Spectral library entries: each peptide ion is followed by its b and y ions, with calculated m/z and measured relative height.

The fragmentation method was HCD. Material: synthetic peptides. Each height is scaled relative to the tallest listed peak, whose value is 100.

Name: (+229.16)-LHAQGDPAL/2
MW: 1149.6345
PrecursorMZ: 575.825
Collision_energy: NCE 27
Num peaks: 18
203.139 2 y(2)
300.192 80 y(3)
340.208 5 b(4)++
343.254 2 b(1)
368.719 2 b(5)++
415.219 4 y(4)
426.232 100 b(6)++
472.240 3 y(5)
474.759 45 b(7)++
480.313 8 b(2)
510.277 83 b(8)++
551.350 8 b(3)
600.299 2 y(6)
671.336 2 y(7)
679.409 10 b(4)
736.430 4 b(5)
851.457 68 b(6)
1019.547 1 b(8)

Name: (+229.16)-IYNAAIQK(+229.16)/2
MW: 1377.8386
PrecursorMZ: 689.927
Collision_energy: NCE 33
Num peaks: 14
343.254 100 b(1)
376.276 63 y(1)
504.334 57 y(2)
506.318 34 b(2)
617.418 34 y(3)
620.361 29 b(3)
688.456 41 y(4)
691.398 38 b(4)
759.493 24 y(5)
762.435 37 b(5)
873.536 23 y(6)
875.519 27 b(6)
1003.577 13 b(7)
1036.599 51 y(7)

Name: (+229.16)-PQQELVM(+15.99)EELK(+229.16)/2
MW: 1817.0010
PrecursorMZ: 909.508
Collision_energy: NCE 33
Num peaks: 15
376.276 100 y(1)
455.282 40 b(2)
489.360 68 y(2)
583.340 36 b(3)
618.402 32 y(3)
712.383 68 b(4)
747.445 24 y(4)
825.467 60 b(5)
894.480 16 y(5)
924.535 64 b(6)
993.549 4 y(6)
1106.633 8 y(7)
1200.613 4 b(8)
1329.656 4 b(9)
1442.740 4 b(10)

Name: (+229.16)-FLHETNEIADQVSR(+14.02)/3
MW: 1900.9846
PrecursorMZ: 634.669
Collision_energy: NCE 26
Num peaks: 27
189.135 4 y(1)
276.167 6 y(2)
314.194 14 b(3)++
375.235 5 y(3)
378.716 27 b(4)++
401.725 2 y(7)++
429.240 24 b(5)++
486.261 21 b(6)++
490.323 6 b(2)
503.294 11 y(4)
550.782 100 b(7)++
607.324 42 b(8)++
618.321 28 y(5)
627.382 14 b(3)
638.312 2 y(11)++
642.843 18 b(9)++
689.358 68 y(6)
700.356 13 b(10)++
756.424 7 b(4)
764.386 2 b(11)++
802.442 23 y(7)
813.920 2 b(12)++
857.472 2 b(5)
931.484 8 y(8)
1045.527 11 y(9)
1100.557 3 b(7)
1146.575 8 y(10)